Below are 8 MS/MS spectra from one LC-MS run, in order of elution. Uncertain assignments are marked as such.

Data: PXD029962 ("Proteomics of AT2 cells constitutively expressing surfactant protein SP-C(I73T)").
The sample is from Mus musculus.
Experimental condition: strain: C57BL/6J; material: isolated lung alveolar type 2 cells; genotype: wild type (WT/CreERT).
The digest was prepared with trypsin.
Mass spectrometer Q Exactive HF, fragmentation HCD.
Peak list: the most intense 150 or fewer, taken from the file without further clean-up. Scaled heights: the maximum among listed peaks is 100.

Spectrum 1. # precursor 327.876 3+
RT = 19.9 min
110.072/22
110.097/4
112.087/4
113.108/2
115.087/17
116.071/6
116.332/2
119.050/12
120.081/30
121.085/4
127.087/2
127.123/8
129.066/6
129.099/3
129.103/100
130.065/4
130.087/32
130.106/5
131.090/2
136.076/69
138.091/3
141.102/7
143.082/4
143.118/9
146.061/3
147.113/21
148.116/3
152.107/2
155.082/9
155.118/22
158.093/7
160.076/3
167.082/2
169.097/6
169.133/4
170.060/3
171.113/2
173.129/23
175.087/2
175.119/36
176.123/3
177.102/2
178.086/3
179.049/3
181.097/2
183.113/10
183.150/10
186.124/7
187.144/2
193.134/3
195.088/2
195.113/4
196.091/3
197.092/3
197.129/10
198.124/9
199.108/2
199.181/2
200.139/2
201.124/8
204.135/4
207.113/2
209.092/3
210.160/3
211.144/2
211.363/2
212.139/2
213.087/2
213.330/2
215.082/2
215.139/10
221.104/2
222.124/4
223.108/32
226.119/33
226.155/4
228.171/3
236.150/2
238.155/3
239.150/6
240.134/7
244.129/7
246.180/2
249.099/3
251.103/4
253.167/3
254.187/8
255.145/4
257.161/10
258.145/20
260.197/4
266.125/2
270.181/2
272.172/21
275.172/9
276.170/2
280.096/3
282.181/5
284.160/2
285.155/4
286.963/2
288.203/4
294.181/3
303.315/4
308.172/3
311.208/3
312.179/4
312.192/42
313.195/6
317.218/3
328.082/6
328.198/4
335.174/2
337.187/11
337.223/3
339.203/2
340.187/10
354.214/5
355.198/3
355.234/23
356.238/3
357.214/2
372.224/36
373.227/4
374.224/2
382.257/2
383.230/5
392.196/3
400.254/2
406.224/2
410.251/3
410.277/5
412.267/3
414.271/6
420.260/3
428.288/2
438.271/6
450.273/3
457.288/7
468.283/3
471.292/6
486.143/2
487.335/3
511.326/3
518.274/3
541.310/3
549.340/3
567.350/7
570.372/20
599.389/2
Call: TVT[Dehydrated]VKVPQK 55% or T[Dehydrated]VTVKVPQK 25% or anything else 20%
Too few site-determining ions to place the modification firmly.
Peak annotations for the leading candidate: y1-H2O (129.10) | y1-NH3 (130.09) | y1-H2O isotope (130.11) | y1-NH3 isotope (131.09) | y2 2+ (138.09) | y1 (147.11) | y1 isotope (148.12) | a2 (173.13) | b2-H2O (183.11) | b2 (201.12) | y4 2+ (236.15) | y2-H2O (257.16) | y2-NH3 (258.15) | y2 (275.17) | b3 (284.16) | y3-H2O (354.21) | y3-NH3 (355.20) | a4 (355.23) | a4 isotope (356.24) | y3 (372.22) | y3 isotope (373.23) | b4 (383.23) | y4 (471.29) | b5 (511.33) | y5 (599.39)

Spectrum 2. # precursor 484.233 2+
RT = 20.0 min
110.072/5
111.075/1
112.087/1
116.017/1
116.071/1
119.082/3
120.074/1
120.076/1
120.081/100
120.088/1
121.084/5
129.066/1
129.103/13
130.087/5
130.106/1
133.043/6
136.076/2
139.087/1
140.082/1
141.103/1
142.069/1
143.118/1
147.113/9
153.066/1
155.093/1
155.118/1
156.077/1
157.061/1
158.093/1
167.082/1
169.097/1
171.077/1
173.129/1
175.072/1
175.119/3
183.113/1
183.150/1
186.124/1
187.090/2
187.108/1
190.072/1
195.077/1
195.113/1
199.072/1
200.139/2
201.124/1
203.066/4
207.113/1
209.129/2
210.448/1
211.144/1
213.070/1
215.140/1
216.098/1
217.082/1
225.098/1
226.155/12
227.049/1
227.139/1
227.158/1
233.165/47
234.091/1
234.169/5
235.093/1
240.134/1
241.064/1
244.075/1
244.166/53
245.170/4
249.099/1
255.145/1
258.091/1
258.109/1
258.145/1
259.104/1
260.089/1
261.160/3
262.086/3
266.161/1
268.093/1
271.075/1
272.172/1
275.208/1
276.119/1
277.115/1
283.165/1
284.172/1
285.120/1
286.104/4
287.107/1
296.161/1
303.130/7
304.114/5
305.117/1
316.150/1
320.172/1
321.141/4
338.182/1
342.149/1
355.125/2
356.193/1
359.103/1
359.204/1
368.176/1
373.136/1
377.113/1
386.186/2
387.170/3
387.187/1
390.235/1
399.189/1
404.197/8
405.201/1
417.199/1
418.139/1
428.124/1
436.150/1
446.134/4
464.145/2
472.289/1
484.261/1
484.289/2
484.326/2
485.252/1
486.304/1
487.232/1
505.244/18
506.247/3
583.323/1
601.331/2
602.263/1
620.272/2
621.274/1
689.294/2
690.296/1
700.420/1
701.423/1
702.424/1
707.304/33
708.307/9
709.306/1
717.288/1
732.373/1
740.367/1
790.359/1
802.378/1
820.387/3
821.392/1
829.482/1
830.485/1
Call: FISDTC[Carbamidomethyl]PK 99%
Peak annotations: imm F (120.08) | imm F isotope (121.08) | y1-H2O (129.10) | y1-NH3 (130.09) | y1-H2O isotope (130.11) | imm C(cam) (133.04) | y1 (147.11) | int IS-CO (173.13) | int SD-CO (175.07) | int IS-H2O (183.11) | int DT-H2O (199.07) | int IS (201.12) | int SD (203.07) | int DT (217.08) | y2-H2O (226.16) | y2-NH3 (227.14) | y2-H2O isotope (227.16) | a2 (233.17) | int TC[Carbamidomethyl]-CO (234.09) | a2 isotope (234.17) | int TC[Carbamidomethyl]-H2O (244.08) | y2 (244.17) | y2 isotope (245.17) | int C[Carbamidomethyl]P (258.09) | b2 (261.16) | int TC[Carbamidomethyl] (262.09) | int SDT-H2O (286.10) | int SDT-H2O isotope (287.11) | int SDT (304.11) | int SDT isotope (305.12) | int ISD (316.15) | int DTC[Carbamidomethyl]-H2O (359.10) | int DTC[Carbamidomethyl] (377.11) | y3-H2O (386.19) | y3-NH3 (387.17) | y3-H2O isotope (387.19) | y3 (404.20) | y3 isotope (405.20) | int ISDT (417.20) | int SDTC[Carbamidomethyl] (464.15) | y4-H2O (487.23) | y4 (505.24) | y4 isotope (506.25) | y5-H2O (602.26) | y5 (620.27) | y5 isotope (621.27) | y6-H2O (689.29) | y6-H2O isotope (690.30) | y6 (707.30) | y6 isotope (708.31) | y6 2nd isotope (709.31) | y7-H2O (802.38) | y7 (820.39) | y7 isotope (821.39)

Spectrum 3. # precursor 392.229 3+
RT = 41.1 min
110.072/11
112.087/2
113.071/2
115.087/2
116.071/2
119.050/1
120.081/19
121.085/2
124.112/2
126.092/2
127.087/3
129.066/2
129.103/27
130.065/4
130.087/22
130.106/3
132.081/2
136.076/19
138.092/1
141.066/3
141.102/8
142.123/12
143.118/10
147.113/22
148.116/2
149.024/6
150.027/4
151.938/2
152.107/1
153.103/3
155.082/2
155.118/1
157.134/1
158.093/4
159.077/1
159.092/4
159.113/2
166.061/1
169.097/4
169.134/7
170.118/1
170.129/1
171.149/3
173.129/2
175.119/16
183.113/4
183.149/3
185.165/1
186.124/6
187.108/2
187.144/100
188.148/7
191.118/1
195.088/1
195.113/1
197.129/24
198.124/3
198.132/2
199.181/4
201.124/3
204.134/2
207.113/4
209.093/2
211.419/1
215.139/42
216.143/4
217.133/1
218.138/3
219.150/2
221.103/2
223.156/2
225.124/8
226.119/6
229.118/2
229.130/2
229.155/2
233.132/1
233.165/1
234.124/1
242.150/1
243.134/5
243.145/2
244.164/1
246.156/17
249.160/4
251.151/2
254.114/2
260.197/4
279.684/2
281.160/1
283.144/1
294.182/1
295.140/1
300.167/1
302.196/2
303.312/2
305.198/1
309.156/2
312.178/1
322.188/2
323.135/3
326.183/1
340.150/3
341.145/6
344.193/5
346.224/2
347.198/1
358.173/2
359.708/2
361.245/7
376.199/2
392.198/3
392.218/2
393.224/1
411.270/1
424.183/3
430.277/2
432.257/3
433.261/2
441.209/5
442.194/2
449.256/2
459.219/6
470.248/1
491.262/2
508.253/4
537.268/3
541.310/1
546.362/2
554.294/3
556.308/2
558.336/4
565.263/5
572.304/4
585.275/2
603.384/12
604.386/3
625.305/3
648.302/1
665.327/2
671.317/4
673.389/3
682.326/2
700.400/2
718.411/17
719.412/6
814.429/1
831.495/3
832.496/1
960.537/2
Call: TIELDGK[Carbamidomethyl]TIK 90%
Peak annotations: y1-H2O (129.10) | y1-NH3 (130.09) | y1-H2O isotope (130.11) | y1 (147.11) | y1 isotope (148.12) | a2 (187.14) | a2 isotope (188.15) | b2-H2O (197.13) | b2-H2O isotope (198.13) | int LD-CO (201.12) | b2 (215.14) | b2 isotope (216.14) | int IE-H2O (225.12) | int LD (229.12) | int IE (243.13) | int GK[Carbamidomethyl] (243.15) | y2 (260.20) | y5 2+ (302.20) | int GK[Carbamidomethyl]T-H2O (326.18) | int GK[Carbamidomethyl]T (344.19) | int DGK[Carbamidomethyl] (358.17) | y6 2+ (359.71) | y3 (361.25) | int DGK[Carbamidomethyl]T (459.22) | y4 (546.36) | y5 (603.38) | y5 isotope (604.39) | y6-H2O (700.40) | y6 (718.41) | y6 isotope (719.41) | b7 (814.43) | y7 (831.50) | y7 isotope (832.50) | y8 (960.54)

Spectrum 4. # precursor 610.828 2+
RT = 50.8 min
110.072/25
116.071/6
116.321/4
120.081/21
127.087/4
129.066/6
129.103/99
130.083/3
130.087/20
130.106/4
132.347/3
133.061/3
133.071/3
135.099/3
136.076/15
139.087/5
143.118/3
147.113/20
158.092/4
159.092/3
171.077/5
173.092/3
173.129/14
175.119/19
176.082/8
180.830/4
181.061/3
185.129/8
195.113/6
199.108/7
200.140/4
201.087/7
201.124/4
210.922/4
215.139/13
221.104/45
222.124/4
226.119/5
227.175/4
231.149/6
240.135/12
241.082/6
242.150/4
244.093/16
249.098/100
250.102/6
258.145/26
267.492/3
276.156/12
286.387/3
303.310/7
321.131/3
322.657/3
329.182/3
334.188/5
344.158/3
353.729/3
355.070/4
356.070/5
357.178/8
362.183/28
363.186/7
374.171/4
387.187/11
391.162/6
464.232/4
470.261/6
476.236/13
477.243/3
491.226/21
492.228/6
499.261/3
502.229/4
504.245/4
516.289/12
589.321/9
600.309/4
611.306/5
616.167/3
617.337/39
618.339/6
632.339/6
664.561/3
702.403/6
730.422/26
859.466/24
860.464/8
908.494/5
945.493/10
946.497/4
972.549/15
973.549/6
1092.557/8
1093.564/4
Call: Q[Ammonia-loss]HLEITGGQVR 70% or anything else 30%
Peak annotations: imm H (110.07) | y1-NH3 (158.09) | y1 (175.12) | int IT (215.14) | a2 (221.10) | b2 (249.10) | b2 isotope (250.10) | int ITGG (329.18) | a3 (334.19) | int TGGQ (344.16) | b3 (362.18) | b3 isotope (363.19) | b4 (491.23) | b4 isotope (492.23) | y5-NH3 (499.26) | y5 (516.29) | y6-NH3 (600.31) | y6 (617.34) | y6 isotope (618.34) | y7 (730.42) | y8 (859.47) | y8 isotope (860.46) | y9 (972.55) | y9 isotope (973.55)

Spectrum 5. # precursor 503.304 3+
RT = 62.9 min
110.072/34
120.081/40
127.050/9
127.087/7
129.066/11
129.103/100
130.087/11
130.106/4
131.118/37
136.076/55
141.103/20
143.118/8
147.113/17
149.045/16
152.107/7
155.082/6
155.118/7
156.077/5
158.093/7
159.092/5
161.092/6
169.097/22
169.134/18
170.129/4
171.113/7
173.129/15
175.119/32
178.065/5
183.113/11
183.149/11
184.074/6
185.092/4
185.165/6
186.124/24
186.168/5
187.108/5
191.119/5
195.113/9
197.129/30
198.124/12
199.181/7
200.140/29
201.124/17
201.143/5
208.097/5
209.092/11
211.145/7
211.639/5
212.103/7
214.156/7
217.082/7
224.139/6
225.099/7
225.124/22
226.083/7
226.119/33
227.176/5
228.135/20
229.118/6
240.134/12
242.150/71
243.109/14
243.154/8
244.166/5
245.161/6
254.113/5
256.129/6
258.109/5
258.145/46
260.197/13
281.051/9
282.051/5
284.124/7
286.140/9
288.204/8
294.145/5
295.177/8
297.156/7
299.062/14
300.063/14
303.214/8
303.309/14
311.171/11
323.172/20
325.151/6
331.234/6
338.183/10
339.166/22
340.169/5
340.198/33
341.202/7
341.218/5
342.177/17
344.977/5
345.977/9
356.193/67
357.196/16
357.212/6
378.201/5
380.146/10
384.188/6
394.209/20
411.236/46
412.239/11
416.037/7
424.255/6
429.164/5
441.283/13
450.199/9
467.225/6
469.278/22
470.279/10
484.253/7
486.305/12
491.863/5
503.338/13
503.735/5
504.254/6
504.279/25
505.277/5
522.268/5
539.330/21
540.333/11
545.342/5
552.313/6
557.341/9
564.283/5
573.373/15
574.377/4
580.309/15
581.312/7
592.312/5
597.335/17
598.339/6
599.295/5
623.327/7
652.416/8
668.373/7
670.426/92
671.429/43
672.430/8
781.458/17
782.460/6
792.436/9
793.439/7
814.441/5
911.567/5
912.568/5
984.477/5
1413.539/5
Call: LQNLQLQPGK[Carbamidomethyl]AKL 70% or anything else 30%
Peak annotations: a2 (214.16) | b2-H2O (224.14) | b2-NH3 (225.12) | b2 (242.15) | b2 isotope (243.15) | y2 (260.20) | y3 (331.23) | b3-H2O (338.18) | b3-NH3 (339.17) | b3-NH3 isotope (340.17) | int PGK[Carbamidomethyl] (340.20) | int PGK[Carbamidomethyl] isotope (341.20) | b3 (356.19) | b3 isotope (357.20) | int PGK[Carbamidomethyl]A (411.24) | int PGK[Carbamidomethyl]A isotope (412.24) | a4 (441.28) | b4 (469.28) | b4 isotope (470.28) | int QNLQ (484.25) | int PGK[Carbamidomethyl]AK (539.33) | int PGK[Carbamidomethyl]AK isotope (540.33) | y5 (573.37) | y5 isotope (574.38) | b5-NH3 (580.31) | b5-NH3 isotope (581.31) | b5 (597.34) | b5 isotope (598.34) | y6 (670.43) | y6 isotope (671.43) | y6 2nd isotope (672.43) | y7-NH3 (781.46) | y7-NH3 isotope (782.46) | y8 (911.57) | y8 isotope (912.57)

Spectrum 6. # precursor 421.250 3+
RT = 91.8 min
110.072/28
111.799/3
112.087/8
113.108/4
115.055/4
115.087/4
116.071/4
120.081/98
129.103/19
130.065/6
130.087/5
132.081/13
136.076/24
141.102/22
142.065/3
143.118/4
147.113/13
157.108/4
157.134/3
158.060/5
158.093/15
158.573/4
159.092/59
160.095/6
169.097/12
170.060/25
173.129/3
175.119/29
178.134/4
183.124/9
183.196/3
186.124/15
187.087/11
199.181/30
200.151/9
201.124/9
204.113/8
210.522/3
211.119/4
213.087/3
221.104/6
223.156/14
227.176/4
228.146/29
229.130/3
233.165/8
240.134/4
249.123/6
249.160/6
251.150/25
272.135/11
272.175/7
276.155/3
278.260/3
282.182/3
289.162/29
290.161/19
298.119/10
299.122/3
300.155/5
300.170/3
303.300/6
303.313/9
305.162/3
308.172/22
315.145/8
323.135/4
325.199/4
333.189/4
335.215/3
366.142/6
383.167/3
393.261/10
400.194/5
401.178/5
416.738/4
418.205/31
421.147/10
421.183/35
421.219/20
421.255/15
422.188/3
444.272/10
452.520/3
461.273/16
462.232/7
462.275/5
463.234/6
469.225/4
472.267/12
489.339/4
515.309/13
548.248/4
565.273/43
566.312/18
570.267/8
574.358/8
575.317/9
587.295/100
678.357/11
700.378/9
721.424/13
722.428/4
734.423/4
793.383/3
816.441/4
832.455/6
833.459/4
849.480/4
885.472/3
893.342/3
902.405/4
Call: IIWQFIK[Carbamidomethyl]EK 75% or anything else 25%
Peak annotations: imm F (120.08) | y1-H2O (129.10) | y1-NH3 (130.09) | y1 (147.11) | imm W (159.09) | imm W isotope (160.10) | a2 (199.18) | b2 (227.18) | y2 (276.16) | y3 (461.27) | y3 isotope (462.28) | y8-NH3 2+ (566.31) | y4 (574.36) | int FIK[Carbamidomethyl]E (575.32) | y5 (721.42) | y5 isotope (722.43) | y6-NH3 (832.46) | y6-NH3 isotope (833.46) | y6 (849.48)

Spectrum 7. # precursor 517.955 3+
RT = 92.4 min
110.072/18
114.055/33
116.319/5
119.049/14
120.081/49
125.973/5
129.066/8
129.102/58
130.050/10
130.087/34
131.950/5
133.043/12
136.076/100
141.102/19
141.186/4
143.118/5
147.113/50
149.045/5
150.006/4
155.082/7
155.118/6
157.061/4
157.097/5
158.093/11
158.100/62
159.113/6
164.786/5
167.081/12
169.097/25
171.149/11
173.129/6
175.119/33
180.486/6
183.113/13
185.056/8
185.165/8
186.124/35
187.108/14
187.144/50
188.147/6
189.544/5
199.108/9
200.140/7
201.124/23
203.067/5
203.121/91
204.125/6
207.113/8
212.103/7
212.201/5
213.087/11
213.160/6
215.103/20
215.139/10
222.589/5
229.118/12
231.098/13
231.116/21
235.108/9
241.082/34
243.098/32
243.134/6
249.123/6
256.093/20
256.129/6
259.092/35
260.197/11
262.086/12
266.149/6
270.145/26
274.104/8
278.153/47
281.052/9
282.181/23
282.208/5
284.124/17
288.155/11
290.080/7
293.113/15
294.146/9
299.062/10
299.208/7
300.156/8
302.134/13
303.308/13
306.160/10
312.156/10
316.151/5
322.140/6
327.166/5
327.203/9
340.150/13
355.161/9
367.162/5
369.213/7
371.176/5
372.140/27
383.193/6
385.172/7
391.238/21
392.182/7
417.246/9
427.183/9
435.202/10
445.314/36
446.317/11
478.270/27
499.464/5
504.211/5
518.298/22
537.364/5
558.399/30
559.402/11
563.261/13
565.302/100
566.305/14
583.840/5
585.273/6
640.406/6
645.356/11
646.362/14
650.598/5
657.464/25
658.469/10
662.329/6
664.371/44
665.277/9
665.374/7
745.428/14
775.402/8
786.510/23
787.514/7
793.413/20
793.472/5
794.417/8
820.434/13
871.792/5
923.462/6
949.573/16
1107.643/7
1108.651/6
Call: MVVDSAYEVIK[Carbamidomethyl]LK 75% or anything else 25%
Peak annotations: y1-H2O (129.10) | y1-NH3 (130.09) | imm Y (136.08) | y1 (147.11) | a2 (203.12) | a2 isotope (204.13) | b2 (231.12) | int DSA-H2O (256.09) | y2 (260.20) | int DSA (274.10) | int VDS-H2O (284.12) | int VDS (302.13) | int SAY (322.14) | int YEV (392.18) | y3 (445.31) | y3 isotope (446.32) | y4 (558.40) | y4 isotope (559.40) | b6-H2O (585.27) | y5 (657.46) | y5 isotope (658.47) | y6 (786.51) | y6 isotope (787.51) | y7 (949.57) | y9 (1107.64) | y9 isotope (1108.65)

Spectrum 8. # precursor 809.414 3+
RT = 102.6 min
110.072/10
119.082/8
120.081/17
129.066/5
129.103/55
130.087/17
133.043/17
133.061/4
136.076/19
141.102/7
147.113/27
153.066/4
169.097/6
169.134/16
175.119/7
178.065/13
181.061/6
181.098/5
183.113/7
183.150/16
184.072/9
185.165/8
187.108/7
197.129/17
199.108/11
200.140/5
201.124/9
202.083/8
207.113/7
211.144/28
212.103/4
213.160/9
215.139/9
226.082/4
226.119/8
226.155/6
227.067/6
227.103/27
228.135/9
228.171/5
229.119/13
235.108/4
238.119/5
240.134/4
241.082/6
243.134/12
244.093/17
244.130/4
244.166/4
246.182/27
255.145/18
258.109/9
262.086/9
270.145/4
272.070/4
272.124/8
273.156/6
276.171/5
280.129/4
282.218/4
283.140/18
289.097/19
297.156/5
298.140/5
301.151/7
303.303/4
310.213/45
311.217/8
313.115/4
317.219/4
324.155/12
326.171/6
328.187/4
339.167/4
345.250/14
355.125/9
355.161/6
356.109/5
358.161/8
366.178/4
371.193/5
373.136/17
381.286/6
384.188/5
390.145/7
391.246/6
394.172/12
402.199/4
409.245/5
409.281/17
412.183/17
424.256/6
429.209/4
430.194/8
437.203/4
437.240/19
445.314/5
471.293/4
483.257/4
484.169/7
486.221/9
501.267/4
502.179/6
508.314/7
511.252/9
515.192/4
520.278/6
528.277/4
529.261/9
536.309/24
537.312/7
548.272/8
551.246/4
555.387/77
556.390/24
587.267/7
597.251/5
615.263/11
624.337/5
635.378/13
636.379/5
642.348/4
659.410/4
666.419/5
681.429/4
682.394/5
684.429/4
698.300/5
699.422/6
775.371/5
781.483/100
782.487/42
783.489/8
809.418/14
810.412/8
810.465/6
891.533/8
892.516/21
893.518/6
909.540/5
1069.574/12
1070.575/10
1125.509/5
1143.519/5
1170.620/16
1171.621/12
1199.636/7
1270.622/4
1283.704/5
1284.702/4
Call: GGSVQ[Deamidated]VLEDQELTC[Carbamidomethyl]QPEPLVVK 98%
Peak annotations: y1-H2O (129.10) | y1-NH3 (130.09) | imm C(cam) (133.04) | y1 (147.11) | b3-H2O (184.07) | b3 (202.08) | int GSV-H2O (226.12) | y2-H2O (228.17) | int GSV (244.13) | y2 (246.18) | a4 (273.16) | b4-H2O (283.14) | b4 (301.15) | int PLV (310.21) | int PLV isotope (311.22) | int PEP (324.16) | int VQ[Deamidated]V (328.19) | y3 (345.25) | int EDQ-H2O (355.13) | int QPE (355.16) | int LED (358.16) | int QEL (371.19) | int EDQ (373.14) | int TC[Carbamidomethyl]Q (390.15) | y7 2+ (391.25) | a5 (402.20) | int PLVV (409.28) | b5-H2O (412.18) | b5 (430.19) | int PEPL (437.24) | int LEDQ (486.22) | a6 (501.27) | int EDQE (502.18) | b6-H2O (511.25) | int C[Carbamidomethyl]QPE (515.19) | b6 (529.26) | int PEPLV (536.31) | int PEPLV isotope (537.31) | y5 (555.39) | y5 isotope (556.39) | b7-H2O (624.34) | int PEPLVV (635.38) | int PEPLVV isotope (636.38) | b7 (642.35) | y6-H2O (666.42) | y6 (684.43) | y7 (781.48) | y7 isotope (782.49) | y7 2nd isotope (783.49) | y8-H2O (891.53) | y8-NH3 (892.52) | y8-NH3 isotope (893.52) | y8 (909.54) | y9 (1069.57) | y9 isotope (1070.58) | b11-H2O (1125.51) | b11 (1143.52) | y10 (1170.62) | y10 isotope (1171.62) | y11 (1283.70) | y11 isotope (1284.70)